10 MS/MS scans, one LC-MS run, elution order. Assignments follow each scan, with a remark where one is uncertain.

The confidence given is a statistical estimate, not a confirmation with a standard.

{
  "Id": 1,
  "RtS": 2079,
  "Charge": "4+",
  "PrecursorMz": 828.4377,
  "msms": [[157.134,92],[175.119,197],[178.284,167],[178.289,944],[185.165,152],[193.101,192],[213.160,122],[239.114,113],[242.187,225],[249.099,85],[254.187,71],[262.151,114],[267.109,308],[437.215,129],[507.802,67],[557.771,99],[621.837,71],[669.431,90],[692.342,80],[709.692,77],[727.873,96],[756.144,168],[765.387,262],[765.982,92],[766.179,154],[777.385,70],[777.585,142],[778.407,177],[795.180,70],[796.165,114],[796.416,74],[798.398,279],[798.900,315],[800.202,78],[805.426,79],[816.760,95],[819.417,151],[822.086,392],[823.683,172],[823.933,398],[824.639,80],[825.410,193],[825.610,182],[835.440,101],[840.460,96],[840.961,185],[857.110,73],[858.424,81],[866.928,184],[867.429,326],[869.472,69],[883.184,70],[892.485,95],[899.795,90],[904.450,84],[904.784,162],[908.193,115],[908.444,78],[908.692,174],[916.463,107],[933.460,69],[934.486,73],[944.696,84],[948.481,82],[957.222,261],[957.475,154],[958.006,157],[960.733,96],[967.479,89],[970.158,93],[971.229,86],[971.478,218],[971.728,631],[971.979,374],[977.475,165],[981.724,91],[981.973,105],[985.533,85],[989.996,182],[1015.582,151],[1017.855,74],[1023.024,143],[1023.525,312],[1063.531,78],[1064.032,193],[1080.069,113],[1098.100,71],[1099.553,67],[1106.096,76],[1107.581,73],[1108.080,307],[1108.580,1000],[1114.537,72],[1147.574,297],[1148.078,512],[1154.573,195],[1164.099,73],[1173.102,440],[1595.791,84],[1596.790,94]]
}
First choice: KIAATLASTGTPAFFVHPAEALHGDLGMIESR isolated at M+2
ID confidence: 90%
Theoretical neutral mass: 3307.7023 Da; Backbone bonds with an ion: 15 of 31; From protein: Arabinose 5-phosphate isomerase GutQ (gutQ, Q8X4S5)
Peak assignments:
m/z 175.119: y1
m/z 262.151: y2
m/z 692.342: y6
m/z 805.426: y7
m/z 977.475: y9
m/z 1114.537: y10
m/z 557.771: y10^2+
m/z 1595.791: y15
m/z 798.398: y15^2+
m/z 866.928: y16^2+
m/z 916.463: y17^2+
m/z 989.996: y18^2+
m/z 1063.531: y19^2+
m/z 1147.574: y21^2+
m/z 765.387: y21^3+
m/z 904.450: y26^3+
m/z 242.187: b2
m/z 669.431: b7
m/z 1015.582: b11
m/z 1098.100: b22^2+
m/z 835.440: b25^3+
m/z 823.683: parent-17^4+
m/z 798.900: y15^2+ iso1
m/z 823.933: parent-17^4+ iso1
m/z 867.429: y16^2+ iso1
m/z 904.784: y26^3+ iso1
m/z 1064.032: y19^2+ iso1
m/z 1148.078: y21^2+ iso1
m/z 1596.790: y15 iso1

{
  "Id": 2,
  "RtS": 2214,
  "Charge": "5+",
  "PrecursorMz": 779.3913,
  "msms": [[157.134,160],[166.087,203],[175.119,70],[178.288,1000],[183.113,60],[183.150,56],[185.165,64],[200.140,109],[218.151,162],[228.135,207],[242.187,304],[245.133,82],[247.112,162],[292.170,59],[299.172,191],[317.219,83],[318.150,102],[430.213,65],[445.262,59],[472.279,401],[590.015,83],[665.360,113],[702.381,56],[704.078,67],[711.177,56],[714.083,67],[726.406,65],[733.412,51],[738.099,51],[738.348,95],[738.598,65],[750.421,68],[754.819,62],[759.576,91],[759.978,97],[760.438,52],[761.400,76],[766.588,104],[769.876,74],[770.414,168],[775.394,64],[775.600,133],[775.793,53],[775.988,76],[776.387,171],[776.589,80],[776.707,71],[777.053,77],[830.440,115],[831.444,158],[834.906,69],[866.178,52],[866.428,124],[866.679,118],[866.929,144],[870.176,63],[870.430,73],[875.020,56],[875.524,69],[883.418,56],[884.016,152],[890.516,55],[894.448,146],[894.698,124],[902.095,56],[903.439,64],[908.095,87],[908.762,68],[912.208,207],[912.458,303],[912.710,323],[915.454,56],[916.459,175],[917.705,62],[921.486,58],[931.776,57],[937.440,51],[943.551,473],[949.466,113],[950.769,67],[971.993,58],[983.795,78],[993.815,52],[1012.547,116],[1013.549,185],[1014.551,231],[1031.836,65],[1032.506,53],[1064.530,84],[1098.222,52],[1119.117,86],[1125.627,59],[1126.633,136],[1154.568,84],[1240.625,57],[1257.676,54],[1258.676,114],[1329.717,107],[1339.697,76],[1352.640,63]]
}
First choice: VM[Oxidation]ALDGVVQTTERDEFIYHEMMTHVPLLAHGHAK isolated at M+1
ID confidence: 60%
Peak assignments:
m/z 218.151: y2
m/z 733.412: y7
m/z 943.551: y9
m/z 472.279: y9^2+
m/z 1154.568: y30^3+
m/z 247.112: b2
m/z 318.150: b3
m/z 950.769: b24^3+
m/z 983.795: b25^3+
m/z 200.140: y2-18
m/z 183.113: b2-64
m/z 912.458: b9-17

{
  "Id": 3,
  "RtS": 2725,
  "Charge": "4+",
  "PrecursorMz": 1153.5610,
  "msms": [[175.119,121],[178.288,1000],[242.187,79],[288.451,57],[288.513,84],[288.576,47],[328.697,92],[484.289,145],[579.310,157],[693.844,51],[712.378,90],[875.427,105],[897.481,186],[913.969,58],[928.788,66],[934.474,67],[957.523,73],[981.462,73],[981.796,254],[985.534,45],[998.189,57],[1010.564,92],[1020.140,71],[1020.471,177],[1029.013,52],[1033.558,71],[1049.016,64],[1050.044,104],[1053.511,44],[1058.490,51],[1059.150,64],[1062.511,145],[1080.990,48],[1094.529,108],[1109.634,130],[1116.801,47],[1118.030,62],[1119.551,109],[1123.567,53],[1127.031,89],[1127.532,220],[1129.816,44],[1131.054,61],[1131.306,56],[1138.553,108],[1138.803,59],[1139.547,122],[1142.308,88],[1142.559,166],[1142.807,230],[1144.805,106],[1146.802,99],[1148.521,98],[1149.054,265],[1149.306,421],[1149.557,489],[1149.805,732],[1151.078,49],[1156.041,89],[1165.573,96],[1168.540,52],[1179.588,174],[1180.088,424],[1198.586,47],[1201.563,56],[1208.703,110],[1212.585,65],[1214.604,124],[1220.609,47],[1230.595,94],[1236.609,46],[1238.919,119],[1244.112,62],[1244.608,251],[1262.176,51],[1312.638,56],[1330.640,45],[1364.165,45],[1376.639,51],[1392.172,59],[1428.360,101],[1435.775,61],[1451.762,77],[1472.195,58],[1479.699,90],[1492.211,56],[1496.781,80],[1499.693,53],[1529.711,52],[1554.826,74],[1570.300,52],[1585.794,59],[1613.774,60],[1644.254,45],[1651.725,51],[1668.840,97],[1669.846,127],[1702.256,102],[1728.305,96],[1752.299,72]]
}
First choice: VKPIRDENGLAVDFEIDGEYPQYGNNDERVDSIAC[Carbamidomethyl]DLVER isolated at M+1
ID confidence: 50%
Peak assignments:
m/z 175.119: y1
m/z 1062.511: y9
m/z 981.462: y17^2+
m/z 1127.031: y19^2+
m/z 1554.826: b14
m/z 1131.054: b20^2+
m/z 1179.588: b21^2+
m/z 1212.585: b32^3+
m/z 1118.030: y19-18^2+
m/z 1149.054: parent-17^4+
m/z 1127.532: y19^2+ iso1
m/z 1149.306: parent-17^4+ iso1
m/z 1149.557: parent-17^4+ iso2
m/z 1149.805: parent-17^4+ iso3
m/z 1180.088: b21^2+ iso1

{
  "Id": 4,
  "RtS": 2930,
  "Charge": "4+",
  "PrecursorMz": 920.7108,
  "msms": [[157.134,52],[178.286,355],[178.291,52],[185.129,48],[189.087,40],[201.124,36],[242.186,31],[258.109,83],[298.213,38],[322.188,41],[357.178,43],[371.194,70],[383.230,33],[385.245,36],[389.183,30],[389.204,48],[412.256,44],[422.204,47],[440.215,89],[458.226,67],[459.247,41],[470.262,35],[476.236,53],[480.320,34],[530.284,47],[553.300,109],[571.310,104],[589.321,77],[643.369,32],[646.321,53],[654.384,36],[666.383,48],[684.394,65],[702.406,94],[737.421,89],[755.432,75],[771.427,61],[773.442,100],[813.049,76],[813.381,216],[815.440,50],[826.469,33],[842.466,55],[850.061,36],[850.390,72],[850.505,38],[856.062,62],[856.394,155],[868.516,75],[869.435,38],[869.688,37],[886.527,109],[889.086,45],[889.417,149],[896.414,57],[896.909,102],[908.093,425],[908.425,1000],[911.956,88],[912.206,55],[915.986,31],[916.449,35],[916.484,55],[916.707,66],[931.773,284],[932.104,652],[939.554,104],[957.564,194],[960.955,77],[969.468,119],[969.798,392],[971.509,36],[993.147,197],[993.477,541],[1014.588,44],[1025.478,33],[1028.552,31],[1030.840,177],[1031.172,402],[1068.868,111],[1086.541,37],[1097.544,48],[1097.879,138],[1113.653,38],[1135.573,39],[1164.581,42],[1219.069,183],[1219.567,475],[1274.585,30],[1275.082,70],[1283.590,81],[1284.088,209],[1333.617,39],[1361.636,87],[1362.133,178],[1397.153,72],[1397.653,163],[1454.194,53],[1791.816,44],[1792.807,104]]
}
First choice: TSSLSILAIAGVEPYQEKPGEEYMN[Deamidated]EAQLAHFR
ID confidence: 95%
Theoretical neutral mass: 3678.7876 Da; Backbone bonds with an ion: 23 of 32; From protein: RNA polymerase-binding transcription factor DksA (dksA, P0ABS3)
Peak assignments:
m/z 322.188: y2
m/z 459.247: y3
m/z 530.284: y4
m/z 643.369: y5
m/z 771.427: y6
m/z 842.466: y7
m/z 971.509: y8
m/z 1086.541: y9
m/z 1792.807: y15
m/z 896.909: y15^2+
m/z 960.955: y16^2+
m/z 1025.478: y17^2+
m/z 1219.567: y20^2+
m/z 813.381: y20^3+
m/z 1284.088: y21^2+
m/z 856.394: y21^3+
m/z 1333.617: y22^2+
m/z 889.417: y22^3+
m/z 1362.133: y23^2+
m/z 908.425: y23^3+
m/z 1397.653: y24^2+
m/z 932.104: y24^3+
m/z 1454.194: y25^2+
m/z 969.798: y25^3+
m/z 993.477: y26^3+
m/z 1031.172: y27^3+
m/z 1068.868: y28^3+
m/z 1097.879: y29^3+
m/z 1135.573: y30^3+
m/z 1164.581: y31^3+
m/z 189.087: b2
m/z 389.204: b4
m/z 476.236: b5
m/z 589.321: b6
m/z 702.406: b7
m/z 773.442: b8
m/z 886.527: b9
m/z 957.564: b10
m/z 1014.588: b11
m/z 1113.653: b12
m/z 1275.082: y21-18^2+
m/z 258.109: b3-18
m/z 371.194: b4-18
m/z 458.226: b5-18
m/z 571.310: b6-18
m/z 684.394: b7-18
m/z 755.432: b8-18
m/z 868.516: b9-18
m/z 939.554: b10-18
m/z 916.449: parent-17^4+
m/z 157.134: int. LA-28
m/z 185.129: int. LA
m/z 201.124: int. SL
m/z 298.213: int. ILA
m/z 357.178: int. AGVE
m/z 385.245: int. SILA
m/z 389.183: int. PYQ
m/z 646.321: int. PYQEK
m/z 916.707: parent-17^4+ iso1

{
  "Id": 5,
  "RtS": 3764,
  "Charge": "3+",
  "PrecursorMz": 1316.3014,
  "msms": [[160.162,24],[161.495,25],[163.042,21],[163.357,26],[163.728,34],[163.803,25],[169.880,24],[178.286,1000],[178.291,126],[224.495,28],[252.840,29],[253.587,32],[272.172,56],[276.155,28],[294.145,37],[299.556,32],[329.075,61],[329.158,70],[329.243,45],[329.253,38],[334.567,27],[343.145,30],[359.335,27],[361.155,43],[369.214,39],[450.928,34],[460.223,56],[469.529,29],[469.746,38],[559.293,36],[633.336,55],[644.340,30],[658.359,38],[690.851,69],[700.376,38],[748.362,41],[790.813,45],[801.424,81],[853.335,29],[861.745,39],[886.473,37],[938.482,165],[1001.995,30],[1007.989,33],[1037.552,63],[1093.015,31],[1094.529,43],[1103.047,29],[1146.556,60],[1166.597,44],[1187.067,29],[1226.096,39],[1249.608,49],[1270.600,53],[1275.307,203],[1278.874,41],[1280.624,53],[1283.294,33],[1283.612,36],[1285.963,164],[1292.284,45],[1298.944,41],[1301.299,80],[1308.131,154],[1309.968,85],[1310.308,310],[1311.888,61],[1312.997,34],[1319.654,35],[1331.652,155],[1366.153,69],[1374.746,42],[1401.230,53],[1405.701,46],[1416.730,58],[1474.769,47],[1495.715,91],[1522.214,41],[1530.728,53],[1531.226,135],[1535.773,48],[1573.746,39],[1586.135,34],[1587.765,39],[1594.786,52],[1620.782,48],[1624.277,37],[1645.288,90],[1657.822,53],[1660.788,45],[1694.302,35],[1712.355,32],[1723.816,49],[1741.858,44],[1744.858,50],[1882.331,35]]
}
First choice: VTC[Carbamidomethyl]VVVDISKDDPEVQFSWFVDDVEVHTAQTQPR isolated at M+1
ID confidence: 40%
Lower-ranked matches: VTC[Carbamidomethyl]VVVDISKDDPEVQ[Deamidated]FSWFVDDVEVHTAQTQPR, 35%
Either deamidation, or the instrument picked a heavier isotope.
Peak assignments (best match):
m/z 272.172: y2
m/z 700.376: y6
m/z 801.424: y7
m/z 938.482: y8
m/z 469.746: y8^2+
m/z 1037.552: y9
m/z 1166.597: y10
m/z 633.336: y11^2+
m/z 690.851: y12^2+
m/z 1495.715: y13
m/z 748.362: y13^2+
m/z 1594.786: y14
m/z 1741.858: y15
m/z 1007.989: y17^2+
m/z 1308.131: y22^2+
m/z 1530.728: y26^2+
m/z 1694.302: y29^2+
m/z 361.155: b3
m/z 460.223: b4
m/z 559.293: b5
m/z 658.359: b6
m/z 886.473: b8
m/z 1331.652: b12
m/z 1226.096: b21^2+
m/z 1283.612: b22^2+
m/z 1522.214: y26-17^2+
m/z 343.145: b3-18
m/z 1094.529: b19-17^2+
m/z 1309.968: parent-18^3+
m/z 1310.308: parent-17^3+
m/z 1531.226: y26^2+ iso1

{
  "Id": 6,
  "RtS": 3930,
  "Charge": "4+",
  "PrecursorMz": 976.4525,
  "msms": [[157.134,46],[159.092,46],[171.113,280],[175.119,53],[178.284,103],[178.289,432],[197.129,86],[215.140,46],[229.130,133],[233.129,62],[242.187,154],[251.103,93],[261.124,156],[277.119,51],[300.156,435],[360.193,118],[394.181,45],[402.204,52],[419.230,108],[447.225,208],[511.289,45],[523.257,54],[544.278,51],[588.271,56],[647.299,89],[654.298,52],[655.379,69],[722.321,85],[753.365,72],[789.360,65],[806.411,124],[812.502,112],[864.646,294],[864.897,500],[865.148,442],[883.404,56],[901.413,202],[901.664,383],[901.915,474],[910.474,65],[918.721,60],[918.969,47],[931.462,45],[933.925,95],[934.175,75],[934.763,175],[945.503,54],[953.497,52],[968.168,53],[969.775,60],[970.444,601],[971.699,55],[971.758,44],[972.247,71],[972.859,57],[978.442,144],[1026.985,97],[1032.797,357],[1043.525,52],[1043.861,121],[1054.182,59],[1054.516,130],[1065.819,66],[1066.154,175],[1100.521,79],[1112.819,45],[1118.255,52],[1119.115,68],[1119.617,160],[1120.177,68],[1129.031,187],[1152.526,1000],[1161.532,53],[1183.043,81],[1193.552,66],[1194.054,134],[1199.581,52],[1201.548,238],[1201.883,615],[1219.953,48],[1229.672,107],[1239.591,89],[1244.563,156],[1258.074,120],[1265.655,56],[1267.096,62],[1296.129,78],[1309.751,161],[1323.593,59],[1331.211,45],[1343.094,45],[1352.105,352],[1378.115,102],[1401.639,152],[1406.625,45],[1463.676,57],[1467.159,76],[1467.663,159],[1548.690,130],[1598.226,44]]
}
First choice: GLEFPYVYMVGMEEGFLPHQSSIDEDNIDEERR isolated at M+1
ID confidence: 98%
Theoretical neutral mass: 3900.7611 Da; Backbone bonds with an ion: 19 of 32; From protein: ATP-dependent DNA helicase Rep (rep, P09980)
Peak assignments:
m/z 175.119: y1
m/z 931.462: y7
m/z 588.271: y9^2+
m/z 789.360: y13^2+
m/z 970.444: y16^2+
m/z 647.299: y16^3+
m/z 1026.985: y17^2+
m/z 1129.031: y19^2+
m/z 1193.552: y20^2+
m/z 1258.074: y21^2+
m/z 1323.593: y22^2+
m/z 1352.105: y23^2+
m/z 1401.639: y24^2+
m/z 934.763: y24^3+
m/z 1467.159: y25^2+
m/z 978.442: y25^3+
m/z 1548.690: y26^2+
m/z 1032.797: y26^3+
m/z 1598.226: y27^2+
m/z 1065.819: y27^3+
m/z 1120.177: y28^3+
m/z 1152.526: y29^3+
m/z 1201.548: y30^3+
m/z 901.413: y30^4+
m/z 1244.563: y31^3+
m/z 171.113: b2
m/z 300.156: b3
m/z 447.225: b4
m/z 544.278: b5
m/z 806.411: b7
m/z 1100.521: b9
m/z 1199.581: b10
m/z 1343.094: y23-18^2+
m/z 419.230: a4
m/z 971.699: parent-18^4+
m/z 233.129: int. PY-28
m/z 261.124: int. PY
m/z 277.119: int. EF
m/z 360.193: int. PYV
m/z 394.181: int. VYM
m/z 523.257: int. PYVY
m/z 654.298: int. PYVYM
m/z 753.365: int. PYVYMV
m/z 901.664: y30^4+ iso1
m/z 901.915: y30^4+ iso2
m/z 1066.154: y27^3+ iso1
m/z 1194.054: y20^2+ iso1
m/z 1201.883: y30^3+ iso1
m/z 1467.663: y25^2+ iso1

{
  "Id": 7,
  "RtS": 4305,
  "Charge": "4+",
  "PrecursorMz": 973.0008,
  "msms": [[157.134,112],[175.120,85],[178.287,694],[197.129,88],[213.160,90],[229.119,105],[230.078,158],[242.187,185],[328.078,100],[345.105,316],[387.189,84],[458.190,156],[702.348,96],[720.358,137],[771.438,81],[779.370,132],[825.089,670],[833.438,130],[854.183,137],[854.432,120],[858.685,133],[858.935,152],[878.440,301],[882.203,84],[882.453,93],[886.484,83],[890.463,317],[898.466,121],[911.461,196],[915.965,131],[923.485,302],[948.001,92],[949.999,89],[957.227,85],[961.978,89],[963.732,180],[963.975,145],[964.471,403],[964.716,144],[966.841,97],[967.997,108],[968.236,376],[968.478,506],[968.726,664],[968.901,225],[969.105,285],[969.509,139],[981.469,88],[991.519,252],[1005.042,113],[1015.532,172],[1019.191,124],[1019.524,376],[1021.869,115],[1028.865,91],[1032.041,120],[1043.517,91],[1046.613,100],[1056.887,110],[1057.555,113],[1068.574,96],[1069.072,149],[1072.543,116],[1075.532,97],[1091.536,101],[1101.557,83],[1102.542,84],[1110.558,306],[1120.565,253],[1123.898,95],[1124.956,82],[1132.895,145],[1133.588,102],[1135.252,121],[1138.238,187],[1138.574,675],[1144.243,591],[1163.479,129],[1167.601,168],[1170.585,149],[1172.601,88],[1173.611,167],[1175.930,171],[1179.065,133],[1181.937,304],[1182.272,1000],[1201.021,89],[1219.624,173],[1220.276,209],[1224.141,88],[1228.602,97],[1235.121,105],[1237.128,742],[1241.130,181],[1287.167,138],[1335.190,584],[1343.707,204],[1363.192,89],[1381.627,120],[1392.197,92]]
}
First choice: no reliable match

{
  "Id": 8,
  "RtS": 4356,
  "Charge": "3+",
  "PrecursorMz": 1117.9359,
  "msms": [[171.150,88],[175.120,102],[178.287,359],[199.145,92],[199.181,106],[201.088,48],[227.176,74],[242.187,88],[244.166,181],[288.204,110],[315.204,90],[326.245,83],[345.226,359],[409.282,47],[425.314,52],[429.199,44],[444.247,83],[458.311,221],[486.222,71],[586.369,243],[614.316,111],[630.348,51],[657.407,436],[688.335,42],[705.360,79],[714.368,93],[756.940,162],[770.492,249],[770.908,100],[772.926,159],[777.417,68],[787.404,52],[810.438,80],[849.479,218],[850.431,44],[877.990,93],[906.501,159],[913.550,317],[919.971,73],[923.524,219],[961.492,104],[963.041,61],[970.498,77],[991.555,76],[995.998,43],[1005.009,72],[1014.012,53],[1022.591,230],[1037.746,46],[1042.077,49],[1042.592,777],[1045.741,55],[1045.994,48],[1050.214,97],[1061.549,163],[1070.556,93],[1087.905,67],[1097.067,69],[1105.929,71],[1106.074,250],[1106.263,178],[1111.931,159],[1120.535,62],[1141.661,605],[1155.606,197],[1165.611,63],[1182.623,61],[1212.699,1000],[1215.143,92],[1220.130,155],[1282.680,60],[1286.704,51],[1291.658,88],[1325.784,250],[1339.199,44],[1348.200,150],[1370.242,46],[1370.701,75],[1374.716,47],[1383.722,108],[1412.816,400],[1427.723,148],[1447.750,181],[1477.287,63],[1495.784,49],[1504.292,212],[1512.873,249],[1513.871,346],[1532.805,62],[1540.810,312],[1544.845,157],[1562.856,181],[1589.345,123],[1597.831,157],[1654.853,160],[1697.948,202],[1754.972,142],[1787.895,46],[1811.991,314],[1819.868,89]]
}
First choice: AELDGKPVIVC[Carbamidomethyl]STGIGGPSTSIAVEE[Methyl]LAQLGIR
ID confidence: 90%
Theoretical neutral mass: 3350.7756 Da; Backbone bonds with an ion: 28 of 32; From protein: Uridine phosphorylase (udp, P12758)
Peak assignments:
m/z 175.120: y1
m/z 288.204: y2
m/z 345.226: y3
m/z 458.311: y4
m/z 586.369: y5
m/z 657.407: y6
m/z 770.492: y7
m/z 913.550: y8
m/z 1042.592: y9
m/z 1141.661: y10
m/z 1212.699: y11
m/z 1325.784: y12
m/z 1412.816: y13
m/z 1513.871: y14
m/z 1697.948: y16
m/z 849.479: y16^2+
m/z 1754.972: y17
m/z 877.990: y17^2+
m/z 1811.991: y18
m/z 906.501: y18^2+
m/z 963.041: y19^2+
m/z 991.555: y20^2+
m/z 1042.077: y21^2+
m/z 1165.611: y23^2+
m/z 1215.143: y24^2+
m/z 201.088: b2
m/z 429.199: b4
m/z 486.222: b5
m/z 614.316: b6
m/z 810.438: b8
m/z 923.524: b9
m/z 1022.591: b10
m/z 1182.623: b11
m/z 1370.701: b13
m/z 1427.723: b14
m/z 714.368: b14^2+
m/z 1540.810: b15
m/z 770.908: b15^2+
m/z 1597.831: b16
m/z 1654.853: b17
m/z 919.971: b19^2+
m/z 970.498: b20^2+
m/z 1014.012: b21^2+
m/z 1070.556: b22^2+
m/z 1106.074: b23^2+
m/z 1155.606: b24^2+
m/z 1220.130: b25^2+
m/z 1291.658: b26^2+
m/z 1348.200: b27^2+
m/z 1383.722: b28^2+
m/z 1447.750: b29^2+
m/z 1504.292: b30^2+
m/z 1532.805: b31^2+
m/z 1589.345: b32^2+
m/z 705.360: b14-18^2+
m/z 961.492: b20-18^2+
m/z 1005.009: b21-18^2+
m/z 1061.549: b22-18^2+
m/z 1097.067: b23-18^2+
m/z 1339.199: b27-18^2+
m/z 1374.716: b28-18^2+
m/z 1495.784: b30-17^2+
m/z 1111.931: parent-18^3+
m/z 409.282: int. PVIV

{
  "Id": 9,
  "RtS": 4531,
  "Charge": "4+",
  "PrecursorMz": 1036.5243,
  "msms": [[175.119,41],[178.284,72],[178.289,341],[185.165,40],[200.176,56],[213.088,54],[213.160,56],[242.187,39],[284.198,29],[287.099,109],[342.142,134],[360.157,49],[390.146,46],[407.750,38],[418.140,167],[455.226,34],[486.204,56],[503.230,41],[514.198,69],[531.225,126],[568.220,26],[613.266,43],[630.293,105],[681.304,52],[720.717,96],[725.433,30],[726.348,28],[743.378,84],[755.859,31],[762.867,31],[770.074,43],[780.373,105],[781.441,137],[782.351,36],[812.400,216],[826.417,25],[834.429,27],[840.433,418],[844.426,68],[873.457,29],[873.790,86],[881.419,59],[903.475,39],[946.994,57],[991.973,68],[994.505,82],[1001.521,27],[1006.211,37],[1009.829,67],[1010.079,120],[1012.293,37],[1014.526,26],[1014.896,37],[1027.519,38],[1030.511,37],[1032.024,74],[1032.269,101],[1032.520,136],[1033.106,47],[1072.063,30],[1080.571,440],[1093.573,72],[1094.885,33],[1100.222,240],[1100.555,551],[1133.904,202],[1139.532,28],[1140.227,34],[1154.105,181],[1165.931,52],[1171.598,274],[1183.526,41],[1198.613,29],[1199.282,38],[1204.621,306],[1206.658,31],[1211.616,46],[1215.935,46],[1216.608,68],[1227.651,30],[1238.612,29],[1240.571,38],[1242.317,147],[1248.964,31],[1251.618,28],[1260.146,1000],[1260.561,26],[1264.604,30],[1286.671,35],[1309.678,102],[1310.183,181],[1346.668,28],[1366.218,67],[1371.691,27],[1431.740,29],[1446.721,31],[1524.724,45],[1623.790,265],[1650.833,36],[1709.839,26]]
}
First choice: GDNMIVLTPSDHMLVPDFPGLSEDGITITFDREVALAR isolated at M+1
ID confidence: 99%
Theoretical neutral mass: 4141.0500 Da; Backbone bonds with an ion: 18 of 37; From protein: RNA polymerase-associated protein RapA (rapA, P60241)
Peak assignments:
m/z 175.119: y1
m/z 407.750: y7^2+
m/z 781.441: y14^2+
m/z 903.475: y16^2+
m/z 946.994: y17^2+
m/z 1080.571: y20^2+
m/z 720.717: y20^3+
m/z 1154.105: y21^2+
m/z 1211.616: y22^2+
m/z 1260.146: y23^2+
m/z 840.433: y23^3+
m/z 1309.678: y24^2+
m/z 873.457: y24^3+
m/z 1366.218: y25^2+
m/z 1431.740: y26^2+
m/z 1100.222: y30^3+
m/z 1133.904: y31^3+
m/z 1171.598: y32^3+
m/z 1204.621: y33^3+
m/z 1242.317: y34^3+
m/z 287.099: b3
m/z 418.140: b4
m/z 531.225: b5
m/z 630.293: b6
m/z 743.378: b7
m/z 844.426: b8
m/z 1524.724: b14
m/z 762.867: b14^2+
m/z 1623.790: b15
m/z 812.400: b15^2+
m/z 991.973: b18^2+
m/z 1072.063: y20-17^2+
m/z 514.198: b5-17
m/z 613.266: b6-17
m/z 726.348: b7-17
m/z 826.417: b8-18
m/z 390.146: a4
m/z 503.230: a5
m/z 185.165: int. IV-28
m/z 213.088: int. PD
m/z 213.160: int. IV
m/z 284.198: int. VAL
m/z 360.157: int. PDF
m/z 568.220: int. PSDHM
m/z 681.304: int. PSDHML
m/z 873.790: y24^3+ iso1
m/z 1100.555: y30^3+ iso1
m/z 1310.183: y24^2+ iso1

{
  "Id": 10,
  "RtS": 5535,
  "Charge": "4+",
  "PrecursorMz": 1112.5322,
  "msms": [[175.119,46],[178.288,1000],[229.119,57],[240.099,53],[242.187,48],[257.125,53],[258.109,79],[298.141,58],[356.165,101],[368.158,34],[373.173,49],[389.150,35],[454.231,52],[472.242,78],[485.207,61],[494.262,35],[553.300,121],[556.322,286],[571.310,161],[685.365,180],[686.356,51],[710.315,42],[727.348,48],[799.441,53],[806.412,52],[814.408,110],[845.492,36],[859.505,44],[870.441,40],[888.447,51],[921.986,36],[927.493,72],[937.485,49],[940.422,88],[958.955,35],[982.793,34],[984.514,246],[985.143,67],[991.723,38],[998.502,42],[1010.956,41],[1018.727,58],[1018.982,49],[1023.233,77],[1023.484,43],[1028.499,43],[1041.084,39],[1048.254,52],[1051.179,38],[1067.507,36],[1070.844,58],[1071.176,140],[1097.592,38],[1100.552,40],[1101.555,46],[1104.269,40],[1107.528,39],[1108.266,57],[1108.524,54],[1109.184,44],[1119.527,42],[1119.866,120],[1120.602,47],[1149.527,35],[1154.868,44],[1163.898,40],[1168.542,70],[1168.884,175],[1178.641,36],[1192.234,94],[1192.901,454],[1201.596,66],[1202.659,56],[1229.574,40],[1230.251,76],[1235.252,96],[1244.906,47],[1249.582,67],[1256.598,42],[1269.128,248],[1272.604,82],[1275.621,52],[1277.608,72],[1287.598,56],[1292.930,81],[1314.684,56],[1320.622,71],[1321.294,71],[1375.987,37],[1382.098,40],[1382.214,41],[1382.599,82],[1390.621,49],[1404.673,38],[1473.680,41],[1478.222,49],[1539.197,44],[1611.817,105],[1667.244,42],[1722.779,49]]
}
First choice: EGSVVVPVC[Carbamidomethyl]AAVEADIAELDDEERDEFM[Oxidation]QELGLEEPGLNR isolated at M+1
ID confidence: 75%
Lower-ranked matches: EGSVVVPVC[Carbamidomethyl]AAVEADIAELDDEERDEFM[Oxidation]Q[Deamidated]ELGLEEPGLNR, 10%
Either deamidation, or the instrument picked a heavier isotope.
From protein: Ribosome-binding ATPase YchF (ychF, P0ABU3)
Peak assignments (best match):
m/z 175.119: y1
m/z 556.322: y5
m/z 685.365: y6
m/z 814.408: y7
m/z 927.493: y8
m/z 984.514: y9
m/z 1097.592: y10
m/z 373.173: b4
m/z 472.242: b5
m/z 571.310: b6
m/z 998.502: b10
m/z 1277.608: b24^2+
m/z 1473.680: y25-17^2+
m/z 454.231: b5-18
m/z 553.300: b6-18
m/z 1722.779: b31-18^2+

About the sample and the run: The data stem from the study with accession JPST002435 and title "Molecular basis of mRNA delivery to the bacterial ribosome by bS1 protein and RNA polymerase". The material is from Escherichia coli. enzyme=trypsin. Peptides were fragmented with HCD and the spectra were recorded on Orbitrap Fusion Lumos.